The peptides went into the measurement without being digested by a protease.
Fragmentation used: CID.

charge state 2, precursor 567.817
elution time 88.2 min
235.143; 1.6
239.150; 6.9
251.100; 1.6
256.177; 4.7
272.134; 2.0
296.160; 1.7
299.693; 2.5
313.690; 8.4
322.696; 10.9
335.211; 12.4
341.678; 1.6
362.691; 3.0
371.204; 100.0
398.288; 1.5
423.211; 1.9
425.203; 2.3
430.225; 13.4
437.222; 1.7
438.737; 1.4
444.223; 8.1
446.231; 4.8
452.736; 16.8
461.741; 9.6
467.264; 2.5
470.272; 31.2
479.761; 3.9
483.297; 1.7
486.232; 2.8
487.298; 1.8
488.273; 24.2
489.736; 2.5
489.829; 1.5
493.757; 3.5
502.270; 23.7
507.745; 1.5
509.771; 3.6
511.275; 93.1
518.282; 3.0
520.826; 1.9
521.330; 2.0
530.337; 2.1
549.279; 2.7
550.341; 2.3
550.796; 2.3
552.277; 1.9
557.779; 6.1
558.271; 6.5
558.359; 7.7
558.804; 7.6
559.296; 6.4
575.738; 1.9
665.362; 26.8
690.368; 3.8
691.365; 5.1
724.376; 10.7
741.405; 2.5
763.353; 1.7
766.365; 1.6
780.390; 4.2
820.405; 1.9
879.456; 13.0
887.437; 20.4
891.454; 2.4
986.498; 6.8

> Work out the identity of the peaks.
ion	m/z
b2-NH3	239.150
b2	256.177
int. DR	272.134
b5++	313.690
b6-NH3++	362.691
b6++	371.204
b7-NH3++	444.223
b7++	452.736
b4	470.272
int. VDRD	486.232
b8-NH3++	493.757
b8++	502.270
y8-NH3++	509.771
y8++	518.282
y5	665.362
b6-NH3	724.376
b6	741.405
y6	780.390
y7	879.456
b7-NH3	887.437
b8-NH3	986.498

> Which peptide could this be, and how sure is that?
VRVDRDYVL
Match confidence: firm

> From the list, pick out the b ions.
b2, b4, b5, b6, b7 and b8.

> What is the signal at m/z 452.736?
mz=452.736; ion=b7++; description=the first 7 residues (VRVDRDY), charge 2+

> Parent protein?
Protein HTATIP2 (HTATIP2, Q9BUP3), residues 105 to 113.